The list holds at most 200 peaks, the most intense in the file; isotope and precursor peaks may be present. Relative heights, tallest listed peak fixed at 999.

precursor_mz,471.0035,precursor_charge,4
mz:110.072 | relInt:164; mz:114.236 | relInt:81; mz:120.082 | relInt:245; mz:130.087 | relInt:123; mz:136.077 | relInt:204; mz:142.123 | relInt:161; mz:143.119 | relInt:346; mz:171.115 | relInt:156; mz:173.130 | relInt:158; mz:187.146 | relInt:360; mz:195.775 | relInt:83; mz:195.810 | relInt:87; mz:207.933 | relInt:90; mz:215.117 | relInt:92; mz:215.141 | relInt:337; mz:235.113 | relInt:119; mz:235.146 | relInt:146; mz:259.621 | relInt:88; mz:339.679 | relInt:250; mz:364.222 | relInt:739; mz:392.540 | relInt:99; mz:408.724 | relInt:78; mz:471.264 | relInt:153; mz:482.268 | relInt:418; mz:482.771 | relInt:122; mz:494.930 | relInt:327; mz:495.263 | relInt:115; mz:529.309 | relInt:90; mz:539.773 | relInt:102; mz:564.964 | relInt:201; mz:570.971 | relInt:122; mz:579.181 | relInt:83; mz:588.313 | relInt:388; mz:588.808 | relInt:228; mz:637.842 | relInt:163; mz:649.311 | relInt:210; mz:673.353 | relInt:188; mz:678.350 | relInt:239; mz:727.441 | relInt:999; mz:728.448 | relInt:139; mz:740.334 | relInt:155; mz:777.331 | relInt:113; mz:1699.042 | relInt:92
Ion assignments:
408.724  y7²⁺
482.268  y8²⁺ +F
539.773  y9²⁺ +D
588.313  y10²⁺ +P
392.540  y10³⁺
637.842  y11²⁺ +V
673.353  y12²⁺ +A
494.930  y13³⁺ +H
570.971  y15³⁺ +EV
171.115  b2 +AV
143.119  a2
110.072  imm H
120.082  imm F
482.771  y8²⁺ iso1
495.263  y13³⁺ iso1
Candidate: AVEVHAVPDFSGMPLRR (0.99)
Modified residues: none
Monoisotopic mass: 1879.9727 Da
Explained intensity: 34%
Order not shown by the fragments: A1-V2, E3-V4, S11-R17

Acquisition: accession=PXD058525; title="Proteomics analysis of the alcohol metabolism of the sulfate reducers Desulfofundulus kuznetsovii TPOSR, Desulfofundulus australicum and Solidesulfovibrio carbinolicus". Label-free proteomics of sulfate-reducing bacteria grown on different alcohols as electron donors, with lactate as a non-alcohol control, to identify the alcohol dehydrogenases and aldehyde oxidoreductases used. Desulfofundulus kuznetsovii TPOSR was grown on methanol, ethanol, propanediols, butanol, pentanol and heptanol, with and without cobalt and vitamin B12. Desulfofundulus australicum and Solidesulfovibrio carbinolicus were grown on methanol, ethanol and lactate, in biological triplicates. Mid-exponential cells pelleted, sonicated, reduced (DTT), urea-denatured, acrylamide-alkylated, protein aggregation capture on magnetic beads, on-bead trypsin digestion, C8 cleanup; label-free nLC-MS/MS on Orbitrap Exploris 480. The sample: material: cells; genotype: wild type; treatment: electron donor: ethanol; dose: 20 mM; medium: sulfate basal medium with cobalt and vitamin B12; time: mid-exponential phase. For digestion, trypsin was used. Measured on Orbitrap Exploris 480 (HCD).